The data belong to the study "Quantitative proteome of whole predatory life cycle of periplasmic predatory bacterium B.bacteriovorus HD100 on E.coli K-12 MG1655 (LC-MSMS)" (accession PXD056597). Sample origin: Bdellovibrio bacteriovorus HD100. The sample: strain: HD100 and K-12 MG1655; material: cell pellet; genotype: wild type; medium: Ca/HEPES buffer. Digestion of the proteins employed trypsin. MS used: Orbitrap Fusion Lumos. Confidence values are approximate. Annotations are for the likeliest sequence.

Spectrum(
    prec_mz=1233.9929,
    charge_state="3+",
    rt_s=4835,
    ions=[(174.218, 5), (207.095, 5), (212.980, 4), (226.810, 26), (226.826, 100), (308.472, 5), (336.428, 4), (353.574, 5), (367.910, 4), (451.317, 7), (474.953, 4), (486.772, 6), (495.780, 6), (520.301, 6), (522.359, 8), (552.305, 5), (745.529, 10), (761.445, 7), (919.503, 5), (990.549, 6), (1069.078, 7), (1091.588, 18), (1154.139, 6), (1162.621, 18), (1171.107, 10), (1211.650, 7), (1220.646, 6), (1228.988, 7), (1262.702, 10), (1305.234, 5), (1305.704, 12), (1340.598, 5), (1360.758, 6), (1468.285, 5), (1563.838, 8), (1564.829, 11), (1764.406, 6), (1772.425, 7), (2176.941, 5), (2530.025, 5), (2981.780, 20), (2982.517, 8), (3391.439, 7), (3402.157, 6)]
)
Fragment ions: 1091.588 = y7, 1162.621 = y8, 1564.829 = b16+i, 522.359 = y2, 1563.838 = b16, 451.317 = y1, 1069.078 = y18²⁺, 761.445 = b6, 1360.758 = y10, 990.549 = b9, 520.301 = b3, 1154.139 = y20²⁺, 919.503 = b8
Putative peptide: [+304.2071]-AGSGLAGTAASSSAGIPAEVAAHTVVAPLDDEAK[+304.2071] (fairly confident, 90%)
Modifications: a TMTpro tag on the N-terminus and a TMTpro tag on K34; Elemental formula: C147[13C]14H265N39[15N]4O55; Calculated mass: 3698.9612 Da; Precursor error: -1.2 ppm; Cleavages seen: 11 of 33; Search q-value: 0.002; Protein match: Glutamate-1-semialdehyde 2,1-aminomutase (hemL, Q6MHT9); Location: 155-188; Organism: Bdellovibrio bacteriovorus; Order not fixed by the main ion series: A1-S3, G4-A6, G7-T8, A10-A14, G15-I16, P17-T24, P28-E32